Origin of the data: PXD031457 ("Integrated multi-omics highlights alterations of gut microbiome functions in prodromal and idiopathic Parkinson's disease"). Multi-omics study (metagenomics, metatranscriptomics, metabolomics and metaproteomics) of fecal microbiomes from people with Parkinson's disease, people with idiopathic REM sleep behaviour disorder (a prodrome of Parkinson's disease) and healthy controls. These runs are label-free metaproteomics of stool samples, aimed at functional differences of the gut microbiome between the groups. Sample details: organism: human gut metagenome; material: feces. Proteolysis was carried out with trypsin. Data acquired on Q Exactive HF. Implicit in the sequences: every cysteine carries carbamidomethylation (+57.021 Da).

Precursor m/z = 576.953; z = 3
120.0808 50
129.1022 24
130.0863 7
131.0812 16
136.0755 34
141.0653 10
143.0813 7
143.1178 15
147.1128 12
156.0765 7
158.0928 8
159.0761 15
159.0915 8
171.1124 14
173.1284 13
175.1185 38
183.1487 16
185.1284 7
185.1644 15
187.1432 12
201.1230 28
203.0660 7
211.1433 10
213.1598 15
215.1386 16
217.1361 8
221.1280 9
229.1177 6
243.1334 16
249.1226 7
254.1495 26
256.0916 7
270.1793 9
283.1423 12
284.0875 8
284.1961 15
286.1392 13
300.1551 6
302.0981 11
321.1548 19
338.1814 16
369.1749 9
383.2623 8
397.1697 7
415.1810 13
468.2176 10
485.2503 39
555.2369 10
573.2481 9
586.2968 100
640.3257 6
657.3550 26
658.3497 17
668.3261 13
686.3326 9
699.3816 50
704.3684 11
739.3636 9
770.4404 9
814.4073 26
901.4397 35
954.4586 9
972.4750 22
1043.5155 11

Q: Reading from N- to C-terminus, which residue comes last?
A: Arginine (R)

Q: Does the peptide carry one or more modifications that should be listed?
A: No modifications to list.

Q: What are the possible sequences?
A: {"GTLEGDIAASDITFYR": 0.99}

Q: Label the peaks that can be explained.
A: y1 = 175.1185; y2 = 338.1814; y3 = 485.2503; y4 = 586.2968; y5 = 699.3816; y6 = 814.4073; y7 = 901.4397; y8 = 972.4750; y9 = 1043.5155; b2 = 159.0761; b6 = 573.2481; b7 = 686.3326; y1-NH3 = 158.0928; y2-NH3 = 321.1548; y8-H2O = 954.4586; b2-H2O = 141.0653; b3-H2O = 254.1495; b6-H2O = 555.2369; b7-H2O = 668.3261; b8-H2O = 739.3636; a2 = 131.0812; internal-AA = 143.0813; internal-IA = 185.1284; internal-TL-CO = 187.1432; internal-DI-CO = 201.1230; internal-SD = 203.0660; internal-TL = 215.1386; internal-TF-CO = 221.1280; internal-DI = 229.1177; internal-LE = 243.1334; internal-TF = 249.1226; internal-EGD-H2O = 284.0875; internal-GDI = 286.1392; internal-LEG = 300.1551; internal-EGD = 302.0981; internal-LEGD = 415.1810; immonium F = 120.0808; immonium Y = 136.0755

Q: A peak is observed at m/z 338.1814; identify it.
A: m/z 338.1814 is assigned as y2, that is, the last 2 residues (YR), charge 1+.

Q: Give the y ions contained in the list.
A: y1, y2, y3, y4, y5, y6, y7, y8 and y9.

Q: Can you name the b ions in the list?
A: b2, b6 and b7.

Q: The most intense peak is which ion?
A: mz=586.2968; ion=y4; description=the last 4 residues (TFYR), charge 1+